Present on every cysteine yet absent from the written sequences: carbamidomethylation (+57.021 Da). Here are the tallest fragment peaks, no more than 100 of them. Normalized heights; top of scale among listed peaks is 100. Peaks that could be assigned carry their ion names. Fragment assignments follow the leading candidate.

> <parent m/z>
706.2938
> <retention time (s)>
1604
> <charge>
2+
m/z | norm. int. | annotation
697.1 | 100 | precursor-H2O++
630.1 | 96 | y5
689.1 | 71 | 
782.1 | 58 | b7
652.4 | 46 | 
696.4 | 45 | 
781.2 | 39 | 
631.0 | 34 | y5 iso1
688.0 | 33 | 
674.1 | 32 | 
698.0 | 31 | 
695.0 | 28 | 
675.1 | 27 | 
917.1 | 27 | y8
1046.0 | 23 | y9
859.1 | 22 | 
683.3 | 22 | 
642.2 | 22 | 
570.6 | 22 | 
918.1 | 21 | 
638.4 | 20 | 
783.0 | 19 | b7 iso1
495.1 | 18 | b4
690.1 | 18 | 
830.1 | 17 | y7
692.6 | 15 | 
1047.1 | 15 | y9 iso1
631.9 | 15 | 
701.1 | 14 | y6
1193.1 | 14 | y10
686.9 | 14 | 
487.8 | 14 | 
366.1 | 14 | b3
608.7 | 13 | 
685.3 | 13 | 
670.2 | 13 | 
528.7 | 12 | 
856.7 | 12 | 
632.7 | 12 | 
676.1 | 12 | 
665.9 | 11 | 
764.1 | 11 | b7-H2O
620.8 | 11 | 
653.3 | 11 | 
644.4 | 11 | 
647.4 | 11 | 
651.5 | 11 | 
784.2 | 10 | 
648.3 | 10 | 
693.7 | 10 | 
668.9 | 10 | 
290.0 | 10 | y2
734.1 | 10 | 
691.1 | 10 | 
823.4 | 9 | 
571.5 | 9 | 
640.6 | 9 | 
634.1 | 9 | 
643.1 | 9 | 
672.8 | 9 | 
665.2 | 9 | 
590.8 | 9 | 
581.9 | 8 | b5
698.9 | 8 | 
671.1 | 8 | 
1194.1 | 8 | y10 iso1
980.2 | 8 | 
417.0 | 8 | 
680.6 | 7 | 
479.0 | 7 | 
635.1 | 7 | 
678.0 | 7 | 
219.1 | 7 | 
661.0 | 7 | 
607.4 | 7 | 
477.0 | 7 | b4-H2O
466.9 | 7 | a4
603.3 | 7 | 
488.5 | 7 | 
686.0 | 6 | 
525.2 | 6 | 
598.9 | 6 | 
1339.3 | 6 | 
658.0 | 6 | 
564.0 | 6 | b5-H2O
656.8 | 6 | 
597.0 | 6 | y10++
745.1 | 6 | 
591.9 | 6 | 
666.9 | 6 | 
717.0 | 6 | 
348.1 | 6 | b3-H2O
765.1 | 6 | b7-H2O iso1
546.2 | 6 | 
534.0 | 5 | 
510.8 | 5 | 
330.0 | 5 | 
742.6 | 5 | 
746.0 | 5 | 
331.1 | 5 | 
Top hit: M(ox)AFESEAPQDDR
Conf.: secure, 99%
Runners-up: none found
Chemical formula: C57H86N16O24S
Calculated monoisotopic mass: 1410.5722 Da
Backbone bonds with an ion: 7 of 11
Order taken from the database: M1-A2, P8-D10, D11-R12

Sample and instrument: Proteolytic enzyme: trypsin. Ion dissociation was performed by CID. The fragment scans are low resolution (about ±0.5 m/z).